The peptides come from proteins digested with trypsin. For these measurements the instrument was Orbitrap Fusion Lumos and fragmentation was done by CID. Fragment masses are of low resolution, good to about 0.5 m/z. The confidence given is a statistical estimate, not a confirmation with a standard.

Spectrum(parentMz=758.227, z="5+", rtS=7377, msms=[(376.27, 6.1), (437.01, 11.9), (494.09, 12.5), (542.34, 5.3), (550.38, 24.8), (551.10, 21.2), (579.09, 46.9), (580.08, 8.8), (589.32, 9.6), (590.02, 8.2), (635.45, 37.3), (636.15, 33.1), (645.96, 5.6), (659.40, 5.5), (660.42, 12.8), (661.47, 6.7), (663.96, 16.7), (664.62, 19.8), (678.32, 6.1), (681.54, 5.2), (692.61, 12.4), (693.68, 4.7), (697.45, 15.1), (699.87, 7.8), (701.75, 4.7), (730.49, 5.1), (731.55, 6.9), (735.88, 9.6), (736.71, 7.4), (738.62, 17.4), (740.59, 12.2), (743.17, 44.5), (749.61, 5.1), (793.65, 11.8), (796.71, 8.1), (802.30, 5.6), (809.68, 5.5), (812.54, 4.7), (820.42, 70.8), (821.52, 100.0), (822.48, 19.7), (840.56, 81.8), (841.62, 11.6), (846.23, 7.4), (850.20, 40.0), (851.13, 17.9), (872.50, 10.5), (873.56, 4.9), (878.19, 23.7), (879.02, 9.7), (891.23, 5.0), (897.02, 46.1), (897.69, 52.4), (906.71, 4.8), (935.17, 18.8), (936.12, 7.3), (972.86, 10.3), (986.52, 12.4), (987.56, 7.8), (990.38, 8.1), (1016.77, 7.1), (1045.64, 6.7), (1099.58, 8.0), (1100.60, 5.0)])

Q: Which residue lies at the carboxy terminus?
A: Arginine, R.

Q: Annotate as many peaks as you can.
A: y8 = 820.42 | y9++ = 589.32 | y11++ = 681.54 | y14++ = 846.23 | y17++ = 1016.77 | y18+++ = 697.45 | y22+++ = 821.52 | y23+++ = 840.56 | y25+++ = 897.02 | y27+++ = 972.86 | b4 = 660.42 | b6 = 872.50 | b7 = 986.52 | b8 = 1099.58 | b9++ = 579.09 | b10++ = 635.45 | b12++ = 692.61 | b14++ = 793.65 | b15++ = 850.20 | y6-H2O = 542.34 | b4 isotope = 661.47 | b6 isotope = 873.56 | b7 isotope = 987.56 | b8 isotope = 1100.60

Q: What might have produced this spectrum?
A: [TMT6plex]-TITDVINIGIGGSDLGPLMVTEALK[TMT6plex]PYSSGGPR - confident, 99%

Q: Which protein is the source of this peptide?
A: Glucose-6-phosphate isomerase (GPI, P06744), residues 148 to 180.

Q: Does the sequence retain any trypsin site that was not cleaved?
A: The peptide contains none.

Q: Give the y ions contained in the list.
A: y8, y9, y11, y14, y17, y18, y22, y23, y25 and y27.